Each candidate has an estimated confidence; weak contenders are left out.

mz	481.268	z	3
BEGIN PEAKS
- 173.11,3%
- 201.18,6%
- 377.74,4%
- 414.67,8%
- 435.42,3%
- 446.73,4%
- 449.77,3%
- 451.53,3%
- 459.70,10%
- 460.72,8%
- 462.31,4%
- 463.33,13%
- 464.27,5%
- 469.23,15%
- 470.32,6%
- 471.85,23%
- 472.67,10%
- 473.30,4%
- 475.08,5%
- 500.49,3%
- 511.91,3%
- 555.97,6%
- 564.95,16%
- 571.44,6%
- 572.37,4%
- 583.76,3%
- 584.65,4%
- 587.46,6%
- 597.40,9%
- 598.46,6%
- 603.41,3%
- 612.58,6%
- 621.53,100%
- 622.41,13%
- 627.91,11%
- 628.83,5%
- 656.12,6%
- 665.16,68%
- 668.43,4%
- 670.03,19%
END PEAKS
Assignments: 597.40 = y5, 668.43 = y6, 500.49 = y9++, 564.95 = y10++, 621.53 = y11++, 665.16 = y12++, 201.18 = b2, 173.11 = a2
Putative IDs:
1) LSLEETTASLHLK | near certain
Mods: none
Molecular formula: C63H108N16O22
Explained intensity: 48%
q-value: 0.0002
Species: Ceratopteris richardii
Measured neutral mass: 1440.782 Da
Residues whose order the peaks leave open: E5-T7, S9-K13

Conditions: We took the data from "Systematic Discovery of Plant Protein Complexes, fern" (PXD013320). The sample was taken from Ceratopteris richardii. Sample conditions: run type: fraction series; material: frond extract; extract: native extract, size exclusion chromatography. Proteins were digested with trypsin. The instrument in this experiment was Orbitrap Fusion. Fragment m/z values are accurate only to about 0.5.